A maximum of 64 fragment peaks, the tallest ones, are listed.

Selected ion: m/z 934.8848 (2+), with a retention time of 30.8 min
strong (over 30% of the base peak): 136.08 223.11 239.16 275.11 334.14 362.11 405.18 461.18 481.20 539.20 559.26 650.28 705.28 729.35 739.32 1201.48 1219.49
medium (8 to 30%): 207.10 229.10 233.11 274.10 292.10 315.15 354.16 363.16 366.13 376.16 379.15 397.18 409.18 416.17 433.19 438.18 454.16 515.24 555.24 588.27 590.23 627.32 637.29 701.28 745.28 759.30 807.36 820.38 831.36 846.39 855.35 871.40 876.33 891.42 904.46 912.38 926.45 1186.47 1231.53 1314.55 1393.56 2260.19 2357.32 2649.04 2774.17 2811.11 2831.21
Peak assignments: 223.11 = y(2) +FG, 650.28 = y(7), 362.11 = b(3) +DDM, 876.33 = b(7), 1219.49 = b(10) +VDE, 363.16 = y(4)-H2O, 590.23 = b(5)-H2O, 1201.48 = b(10)-H2O, 515.24 = int. VFMH
ID: DDMVFMHVDEPGDTGFG - 0.90
Modified residues: none
Formula: C80H113N19O29S2
Theoretical neutral mass: 1867.7393 Da
Precursor mass error: +8.4 ppm
Share of listed intensity explained: 23%
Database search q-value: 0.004
Organism: Homo sapiens

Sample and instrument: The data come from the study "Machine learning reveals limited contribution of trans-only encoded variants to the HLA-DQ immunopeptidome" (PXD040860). The specimen is from Homo sapiens. Recorded for this sample: run type: fraction series; strain: IHW09061; material: HLA-homozygous B lymphoblastoid cells; medium: RPMI with 15% fetal bovine serum and sodium pyruvate; extract: HLA-DQ-bound peptides (SPVL3 antibody affinity eluate); fraction: RP-HPLC fraction 23. Was there a digestion step? No, the peptides were measured without protease treatment. The data come from TripleTOF 5600.